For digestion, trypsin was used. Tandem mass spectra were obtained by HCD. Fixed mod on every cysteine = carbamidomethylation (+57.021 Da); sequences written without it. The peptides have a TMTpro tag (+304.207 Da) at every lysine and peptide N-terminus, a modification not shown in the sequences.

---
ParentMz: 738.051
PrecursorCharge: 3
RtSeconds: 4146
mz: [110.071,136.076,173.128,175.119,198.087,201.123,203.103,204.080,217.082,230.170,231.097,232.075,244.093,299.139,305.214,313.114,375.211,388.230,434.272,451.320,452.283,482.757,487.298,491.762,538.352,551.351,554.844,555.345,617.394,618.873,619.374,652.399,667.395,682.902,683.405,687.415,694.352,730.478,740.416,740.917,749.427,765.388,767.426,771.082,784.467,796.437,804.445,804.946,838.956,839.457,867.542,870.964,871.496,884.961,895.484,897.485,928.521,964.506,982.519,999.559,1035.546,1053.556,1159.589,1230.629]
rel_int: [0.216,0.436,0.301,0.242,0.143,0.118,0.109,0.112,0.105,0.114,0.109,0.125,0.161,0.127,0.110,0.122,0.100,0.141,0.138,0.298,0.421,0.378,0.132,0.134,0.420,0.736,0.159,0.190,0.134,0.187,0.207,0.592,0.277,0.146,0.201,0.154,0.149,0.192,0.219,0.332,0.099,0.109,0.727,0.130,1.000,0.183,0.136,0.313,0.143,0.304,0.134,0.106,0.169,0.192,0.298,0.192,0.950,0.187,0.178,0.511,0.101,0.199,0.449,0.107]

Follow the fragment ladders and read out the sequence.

The precursor has m/z 738.051 and charge 3+, which gives a neutral mass of 2211.131 Da.

In the y series, reading runs from the C-terminus and begins at water plus a proton (19.018):
y1 175.119: +156.101 = R
y 388.230: +213.111 = maybe G + R, or N + V; order not shown
y 487.298: +99.068 = V
y 687.415: +200.117 = maybe L/I + S, or T + V; order not shown
y 784.467: +97.052 = P
y 871.496: +87.029 = S
y 928.521: +57.025 = G
y 999.559: +71.038 = A
y 1159.589: +160.030 = C(+57.02)
y 1230.629: +71.040 = A
Remainder from the last y ion to MH+: 981.51 = residues left unassigned

b ions in order from the N-terminus, measured from a proton (1.007):
b1 452.283: +451.276 = F with the terminal +304.21
b2 551.351: +99.068 = V
b3 652.399: +101.048 = T
b4 767.426: +115.027 = D
b5 895.484: +128.058 = Q
b6 982.519: +87.035 = S
b7 1053.556: +71.037 = A

Combined: FVTDQSACAGSP<200.117>V<213.111>R. These steps give only the mass of each gap.

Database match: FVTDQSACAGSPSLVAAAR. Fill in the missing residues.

The gap of 200.117 is SL, calculated 200.116.
The gap of 213.111 is AAA, calculated 213.111.
Whole peptide: calculated 2211.128 Da, measured 2211.131.

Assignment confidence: almost certain
Matched peaks: y1 175.119, y4 388.230, y5 487.298, y7 687.415, y8 784.467, y9 871.496, y10 928.521, y11 999.559, y12 1159.589, y13 1230.629, b1 452.283, b2 551.351, b3 652.399, b4 767.426, b5 895.484, b6 982.519, b7 1053.556, b6-H2O 964.506, b7-H2O 1035.546, internal VT-CO 173.128, internal VT 201.123, internal AC-CO 204.080, internal TD 217.082, internal AC 232.075, internal DQ 244.093, whole tag 305.214